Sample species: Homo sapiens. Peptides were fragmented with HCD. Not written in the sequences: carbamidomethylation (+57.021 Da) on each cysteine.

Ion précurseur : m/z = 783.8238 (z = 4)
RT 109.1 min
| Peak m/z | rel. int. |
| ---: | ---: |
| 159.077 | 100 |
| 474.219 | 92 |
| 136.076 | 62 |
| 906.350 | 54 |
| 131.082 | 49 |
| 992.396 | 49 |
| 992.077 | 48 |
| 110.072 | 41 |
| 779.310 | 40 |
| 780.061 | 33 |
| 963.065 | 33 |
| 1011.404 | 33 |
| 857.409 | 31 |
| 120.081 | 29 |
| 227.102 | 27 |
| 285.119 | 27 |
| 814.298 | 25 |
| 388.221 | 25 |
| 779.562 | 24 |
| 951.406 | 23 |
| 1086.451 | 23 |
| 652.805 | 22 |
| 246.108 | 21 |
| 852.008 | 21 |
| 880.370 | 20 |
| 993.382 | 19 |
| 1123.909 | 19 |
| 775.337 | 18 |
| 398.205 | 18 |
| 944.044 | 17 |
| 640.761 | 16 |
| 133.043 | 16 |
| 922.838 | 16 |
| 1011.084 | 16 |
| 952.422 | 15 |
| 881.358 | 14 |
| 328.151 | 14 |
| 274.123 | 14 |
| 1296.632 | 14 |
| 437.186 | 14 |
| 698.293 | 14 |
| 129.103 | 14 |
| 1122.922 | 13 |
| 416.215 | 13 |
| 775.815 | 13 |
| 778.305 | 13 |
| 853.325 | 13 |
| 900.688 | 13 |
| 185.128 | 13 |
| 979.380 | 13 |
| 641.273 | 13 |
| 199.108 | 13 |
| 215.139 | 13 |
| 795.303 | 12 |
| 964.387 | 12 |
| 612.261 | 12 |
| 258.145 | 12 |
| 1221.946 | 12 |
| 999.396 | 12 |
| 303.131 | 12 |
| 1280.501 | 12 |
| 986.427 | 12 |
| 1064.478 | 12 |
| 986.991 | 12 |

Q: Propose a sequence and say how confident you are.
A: TGSGLYLGHCELCECN(deam)GHSDLCHPETGA
Match confidence: near certain, 99%
Also possible: none

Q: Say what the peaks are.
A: {"H immonium": 110.072, "a2+": 131.082, "C(cam) immonium": 133.043, "Y immonium": 136.076, "b2+": 159.077, "PE-CO internal": 199.108, "PE internal": 227.102, "b3+": 246.108, "SGL internal": 258.145, "LC internal": 274.123, "b4-H2O+": 285.119, "b4+": 303.131, "PET internal": 328.151, "a5+": 388.221, "b5-H2O+": 398.205, "b5+": 416.215, "y5+": 474.219, "y11++": 612.261, "y12++": 640.761, "y13++": 698.293, "y14++": 778.305, "prec-H2O++++": 779.310, "prec-NH3++++": 779.562, "y20+++": 795.303, "y21+++": 814.298, "y22+++": 852.008, "y23+++": 906.350, "y16++": 922.838, "y24+++": 944.044, "y25+++": 963.065, "y17++": 979.380, "y26+++": 992.077, "y27+++": 1011.084, "y10+": 1086.451, "y19++": 1123.909}

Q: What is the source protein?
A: Basement membrane-specific heparan sulfate proteoglycan core protein (HSPG2, P98160), residues 1551 to 1578.

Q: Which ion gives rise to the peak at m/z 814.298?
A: At m/z 814.298: y21+++, corresponding to the last 21 residues (GHCELCECNGHSDLCHPETGA), charge 3+.

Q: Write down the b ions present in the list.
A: b2, b3, b4 and b5.

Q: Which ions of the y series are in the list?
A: y5, y10, y11, y12, y13, y14, y16, y17, y19, y20, y21, y22, y23, y24, y25, y26 and y27.